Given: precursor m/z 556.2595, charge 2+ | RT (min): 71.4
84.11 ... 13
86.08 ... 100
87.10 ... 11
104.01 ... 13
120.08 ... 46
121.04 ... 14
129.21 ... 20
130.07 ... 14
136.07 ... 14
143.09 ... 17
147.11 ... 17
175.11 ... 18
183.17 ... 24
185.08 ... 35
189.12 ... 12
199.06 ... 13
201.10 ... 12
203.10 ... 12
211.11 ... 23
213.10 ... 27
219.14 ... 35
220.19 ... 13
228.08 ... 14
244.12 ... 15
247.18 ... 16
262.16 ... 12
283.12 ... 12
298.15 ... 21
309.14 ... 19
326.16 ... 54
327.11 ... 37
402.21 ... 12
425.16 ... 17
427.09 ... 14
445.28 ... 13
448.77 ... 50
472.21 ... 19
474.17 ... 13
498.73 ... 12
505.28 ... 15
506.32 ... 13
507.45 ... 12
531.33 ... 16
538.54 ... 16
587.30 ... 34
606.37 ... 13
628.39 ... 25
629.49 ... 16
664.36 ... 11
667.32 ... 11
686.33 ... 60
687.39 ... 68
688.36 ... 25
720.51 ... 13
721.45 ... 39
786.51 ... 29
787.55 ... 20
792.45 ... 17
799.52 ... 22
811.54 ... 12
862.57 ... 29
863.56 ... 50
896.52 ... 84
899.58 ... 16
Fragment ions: y1 +K 147.11; y6 721.45; y7 +A 792.45; b2 +MS 219.14; b5 +TAN 505.28; b6 +T 606.37; y1-H2O 129.21; b2-H2O 201.10; imm(F) 120.08
Potential peptides:
1. MSTANTDPFK, probability 90%
PTMs: none
Molecular formula: C47H74N12O17S
Explained intensity: 14%
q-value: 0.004
Precursor neutral mass: 1110.504 Da
Residues the ladder does not order: M1-S2, D7-F9

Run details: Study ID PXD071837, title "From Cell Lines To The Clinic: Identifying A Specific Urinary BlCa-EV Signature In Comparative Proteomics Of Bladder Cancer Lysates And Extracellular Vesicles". The biological material was derived from Homo sapiens. The digestion used trypsin. MS2 spectra: HCD, acquired on Orbitrap Eclipse. MS2 resolution: low (0.5 m/z tolerance).